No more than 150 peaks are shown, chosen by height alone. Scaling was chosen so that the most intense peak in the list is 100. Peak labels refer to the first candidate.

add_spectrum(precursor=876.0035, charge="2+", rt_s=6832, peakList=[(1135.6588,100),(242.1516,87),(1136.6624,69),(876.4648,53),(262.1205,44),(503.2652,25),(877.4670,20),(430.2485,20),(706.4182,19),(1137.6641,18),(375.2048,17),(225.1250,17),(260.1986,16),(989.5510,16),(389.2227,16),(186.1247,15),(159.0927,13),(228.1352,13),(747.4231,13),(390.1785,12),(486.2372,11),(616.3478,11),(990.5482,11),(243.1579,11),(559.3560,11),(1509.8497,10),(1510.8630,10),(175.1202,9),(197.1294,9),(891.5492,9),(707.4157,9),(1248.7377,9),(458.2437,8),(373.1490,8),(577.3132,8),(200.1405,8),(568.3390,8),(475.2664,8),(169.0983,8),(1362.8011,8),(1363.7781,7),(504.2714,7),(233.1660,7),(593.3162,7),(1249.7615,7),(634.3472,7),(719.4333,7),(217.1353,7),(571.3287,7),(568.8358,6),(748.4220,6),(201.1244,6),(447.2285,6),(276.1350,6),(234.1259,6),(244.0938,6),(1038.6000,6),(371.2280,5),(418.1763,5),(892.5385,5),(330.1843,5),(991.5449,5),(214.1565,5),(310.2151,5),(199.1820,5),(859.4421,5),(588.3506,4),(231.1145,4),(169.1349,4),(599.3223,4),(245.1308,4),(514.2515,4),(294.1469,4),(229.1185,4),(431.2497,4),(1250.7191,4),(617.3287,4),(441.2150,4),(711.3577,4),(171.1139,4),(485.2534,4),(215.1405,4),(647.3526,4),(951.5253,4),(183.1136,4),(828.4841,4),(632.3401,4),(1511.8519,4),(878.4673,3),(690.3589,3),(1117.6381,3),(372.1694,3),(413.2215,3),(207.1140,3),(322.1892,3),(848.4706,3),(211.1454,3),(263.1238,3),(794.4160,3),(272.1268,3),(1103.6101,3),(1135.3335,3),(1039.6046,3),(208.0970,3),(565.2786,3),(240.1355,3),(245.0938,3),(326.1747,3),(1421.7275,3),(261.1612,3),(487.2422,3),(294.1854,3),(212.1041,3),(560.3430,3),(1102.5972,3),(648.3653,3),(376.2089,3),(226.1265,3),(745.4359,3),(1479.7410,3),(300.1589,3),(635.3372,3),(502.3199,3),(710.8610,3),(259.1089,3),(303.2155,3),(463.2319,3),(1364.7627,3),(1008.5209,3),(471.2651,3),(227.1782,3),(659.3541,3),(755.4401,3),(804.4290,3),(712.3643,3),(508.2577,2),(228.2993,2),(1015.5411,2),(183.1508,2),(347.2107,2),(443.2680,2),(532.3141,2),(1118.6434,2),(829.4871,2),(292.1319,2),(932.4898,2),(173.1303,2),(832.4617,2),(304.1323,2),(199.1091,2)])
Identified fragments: 1135.66 is y9 | 242.15 is b2 | 1136.66 is y9 iso1 | 262.12 is internal FN | 503.27 is b4 | 430.25 is internal PFK[Carbamidomethyl] | 706.42 is y6 | 1137.66 is y9 iso2 | 375.20 is internal FNI | 225.13 is b2-NH3 | 260.20 is y2 | 389.22 is b3 | 228.14 is internal NI | 747.42 is internal PFK[Carbamidomethyl]FGI | 390.18 is internal QFN | 486.24 is b4-NH3 | 616.35 is b5 | 559.36 is y5 | 1509.85 is y12 | 1510.86 is y12 iso1 | 891.55 is y7 | 707.42 is y6 iso1 | 1248.74 is y10 | 577.31 is internal PFK[Carbamidomethyl]F | 200.14 is internal NI-CO | 568.34 is y9^2 | 475.27 is a4 | 1362.80 is y11 | 504.27 is b4 iso1 | 217.14 is internal PF-CO | 568.84 is y9^2 iso1 | 748.42 is internal PFK[Carbamidomethyl]FGI iso1 | 447.23 is internal FGIE | 276.14 is internal QF | 234.13 is internal FN-CO | 1038.60 is y8 | 371.23 is y3-H2O | 214.16 is a2 | 588.35 is a5 | 599.32 is b5-NH3 | 245.13 is internal PF | 431.25 is internal PFK[Carbamidomethyl] iso1 | 171.11 is internal GI | 485.25 is b4-H2O | 1117.64 is y9-H2O | 211.15 is internal IP | 263.12 is internal FN iso1 | 1039.60 is y8 iso1 | 487.24 is b4-NH3 iso1 | 376.21 is internal FNI iso1 | 226.13 is b2-NH3 iso1 | 300.16 is internal GIE | 502.32 is y4 | 755.44 is y12^2 | 183.15 is internal IP-CO | 1118.64 is y9-H2O iso1
Interpretation: LQFNIPFK[Carbamidomethyl]FGIEIK [0.75]
Neutral mass: 1749.992 Da

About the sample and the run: The sample was taken from Bombyx mori. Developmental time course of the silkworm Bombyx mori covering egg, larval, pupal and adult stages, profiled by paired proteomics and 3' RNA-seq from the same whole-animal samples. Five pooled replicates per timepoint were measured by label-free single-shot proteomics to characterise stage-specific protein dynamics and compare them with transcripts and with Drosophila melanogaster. Experimental condition: material: whole animal; time: egg, freshly laid (white); stage: egg. Enzyme: trypsin. The fragmentation method was HCD, and the measurements were made on Orbitrap Exploris 480.